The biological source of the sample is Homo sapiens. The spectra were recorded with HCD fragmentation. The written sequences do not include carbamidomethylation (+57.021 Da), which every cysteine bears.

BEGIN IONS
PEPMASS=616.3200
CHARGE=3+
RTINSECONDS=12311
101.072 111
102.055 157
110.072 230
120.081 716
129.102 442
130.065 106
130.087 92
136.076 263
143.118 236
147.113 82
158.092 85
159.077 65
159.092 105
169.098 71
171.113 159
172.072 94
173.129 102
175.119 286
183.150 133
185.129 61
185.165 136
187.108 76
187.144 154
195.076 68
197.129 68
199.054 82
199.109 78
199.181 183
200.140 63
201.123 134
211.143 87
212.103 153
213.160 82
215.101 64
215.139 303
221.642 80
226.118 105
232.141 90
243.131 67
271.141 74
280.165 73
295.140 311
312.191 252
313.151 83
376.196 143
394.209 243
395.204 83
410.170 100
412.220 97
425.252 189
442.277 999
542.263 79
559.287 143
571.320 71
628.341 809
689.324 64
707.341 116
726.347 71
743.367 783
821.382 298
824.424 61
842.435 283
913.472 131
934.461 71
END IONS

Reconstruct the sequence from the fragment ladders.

Precursor at m/z 616.3200 and 3+, hence neutral mass 1845.938 Da.

y fragments, read from the C-terminus, starting with one water and one proton (19.018):
y1 175.119: +156.101 = R
y2 232.141: +57.022 = G
y4 442.277: +210.136 = a mass that would fit L/I + P
y5 571.320: +129.043 = E
y6 628.341: +57.021 = G
y7 743.367: +115.026 = D
y8 842.435: +99.068 = V
y9 913.472: +71.037 = A
The gap from the last y ion to the whole peptide (MH+) is 933.47, which corresponds to a stretch that the mass alone does not identify

We read the b series from the N-terminus, starting from a proton (1.007):
b2 212.103: +211.096 = a mass that would fit N + P
b3 313.151: +101.048 = T
b4 412.220: +99.069 = V
b5 559.287: +147.067 = F
b7 821.382: +262.095 = a mass that would fit D + F, or M + M
b8 934.461: +113.079 = L/I

These singly charged ions give only part of the sequence: {211.096}TVF{262.095}LAVDGE{210.136}GR. L stands for leucine or isoleucine, which have the same mass.

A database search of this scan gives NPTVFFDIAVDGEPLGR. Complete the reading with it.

The gap of 211.096 is NP, calculated 211.096.
The gap of 262.095 is FD, calculated 262.095.
The gap of 210.136 is PL, calculated 210.137.
Calculated mass 1845.926 Da; observed 1845.938 Da.

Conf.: 0.90
Peak labels:
442.277 → y4+
628.341 → y6+
743.367 → y7+
120.081 → F immonium
295.140 → b3-H2O+
821.382 → b7+
175.119 → y1+
842.435 → y8+
394.209 → b4-H2O+
143.118 → AV-CO internal
425.252 → y4-NH3+
171.113 → AV internal
102.055 → E immonium
212.103 → b2+
559.287 → b5+
201.123 → TV internal
183.150 → PL-CO internal
913.472 → y9+
707.341 → PTVFFD internal
173.129 → TV-CO internal
410.170 → FFD internal
412.220 → b4+
232.141 → y2+
211.143 → PL internal
158.092 → y1-NH3+
313.151 → b3+
221.642 → y4++
542.263 → b5-NH3+
199.109 → PT internal
187.108 → VD-CO internal
726.347 → y7-NH3+
571.320 → y5+
934.461 → b8+
195.076 → b2-NH3+
215.101 → VD internal
689.324 → b6-NH3+
824.424 → y8-H2O+
185.129 → IA internal